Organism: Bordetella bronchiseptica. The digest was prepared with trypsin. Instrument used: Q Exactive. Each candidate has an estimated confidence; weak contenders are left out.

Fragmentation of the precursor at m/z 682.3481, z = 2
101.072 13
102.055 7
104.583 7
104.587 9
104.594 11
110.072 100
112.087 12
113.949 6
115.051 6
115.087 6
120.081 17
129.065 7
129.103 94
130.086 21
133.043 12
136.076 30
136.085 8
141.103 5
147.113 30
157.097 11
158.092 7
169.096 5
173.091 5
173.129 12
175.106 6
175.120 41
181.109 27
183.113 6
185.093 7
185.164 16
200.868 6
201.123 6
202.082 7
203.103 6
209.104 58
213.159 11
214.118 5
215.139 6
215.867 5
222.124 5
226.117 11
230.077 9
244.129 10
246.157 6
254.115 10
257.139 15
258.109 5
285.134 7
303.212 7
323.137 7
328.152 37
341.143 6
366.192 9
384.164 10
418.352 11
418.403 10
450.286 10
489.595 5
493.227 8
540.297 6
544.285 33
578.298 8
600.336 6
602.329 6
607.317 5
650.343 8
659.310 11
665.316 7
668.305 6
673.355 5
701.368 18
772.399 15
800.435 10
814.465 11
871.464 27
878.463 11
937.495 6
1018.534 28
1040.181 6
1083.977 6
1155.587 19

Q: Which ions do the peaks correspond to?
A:
  175.120 y1 +R
  246.157 y2 +A
  544.285 y6
  659.310 y7 +D
  772.399 y8 +L
  871.464 y9 +V
  1018.534 y10 +F
  1155.587 y11 +H
  578.298 y11++
  209.104 b2 +HA
  493.227 b4 +HF
  158.092 y1-NH3
  328.152 b3-H2O
  181.109 a2
  202.082 GSG internal
  226.117 GPA internal
  110.072 imm H
  112.087 imm R-NH3
  120.081 imm F

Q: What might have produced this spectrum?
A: HAHFVLDGSGPAR (very high)

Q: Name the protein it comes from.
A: Fumarate hydratase class I (L490_3902, A0ABR4RAP3), residues 301 to 313.

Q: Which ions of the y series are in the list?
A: y1, y2, y6, y7, y8, y9, y10 and y11.

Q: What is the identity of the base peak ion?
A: The ion observed at m/z 110.072 is imm H. It represents the immonium ion of histidine.